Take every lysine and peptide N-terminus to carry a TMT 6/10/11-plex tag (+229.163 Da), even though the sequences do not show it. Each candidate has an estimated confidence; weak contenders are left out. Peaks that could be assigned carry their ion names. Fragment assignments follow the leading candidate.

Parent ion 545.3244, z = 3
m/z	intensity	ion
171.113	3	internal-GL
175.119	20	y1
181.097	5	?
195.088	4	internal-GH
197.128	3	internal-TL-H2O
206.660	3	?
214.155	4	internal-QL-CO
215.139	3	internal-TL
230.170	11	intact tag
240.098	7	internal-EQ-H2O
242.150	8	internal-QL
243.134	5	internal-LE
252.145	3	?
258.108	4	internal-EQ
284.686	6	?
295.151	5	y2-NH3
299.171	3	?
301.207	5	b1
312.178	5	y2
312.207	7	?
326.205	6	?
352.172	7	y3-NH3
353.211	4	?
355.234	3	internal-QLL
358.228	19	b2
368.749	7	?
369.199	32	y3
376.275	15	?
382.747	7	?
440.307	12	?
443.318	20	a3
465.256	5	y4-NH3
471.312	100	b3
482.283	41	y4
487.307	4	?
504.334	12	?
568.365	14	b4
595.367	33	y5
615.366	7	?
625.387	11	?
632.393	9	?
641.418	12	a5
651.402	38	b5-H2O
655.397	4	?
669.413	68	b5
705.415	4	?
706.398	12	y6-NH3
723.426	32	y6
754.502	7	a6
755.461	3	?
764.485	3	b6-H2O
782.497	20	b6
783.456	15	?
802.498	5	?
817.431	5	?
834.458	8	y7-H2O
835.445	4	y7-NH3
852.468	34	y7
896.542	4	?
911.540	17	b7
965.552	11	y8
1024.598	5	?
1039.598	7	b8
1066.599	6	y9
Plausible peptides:
- AGLPTLEQLLGHR, probability 0.99
Mods: only the fixed ones | Chemical formula: C70[13C]4H125N20[15N]O20 | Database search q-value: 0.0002 | Precursor neutral mass: 1632.951 Da | Order not fixed by the main ion series: none

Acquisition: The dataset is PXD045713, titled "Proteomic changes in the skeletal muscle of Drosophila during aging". The analysed material came from Drosophila melanogaster. Sample conditions: run type: fraction series; strain: w1118; material: thorax (skeletal muscle), male; mixed conditions: age 1 week and 8 weeks; fraction: 13. Peptides were produced with trypsin as the protease. Setup: Orbitrap Fusion, HCD.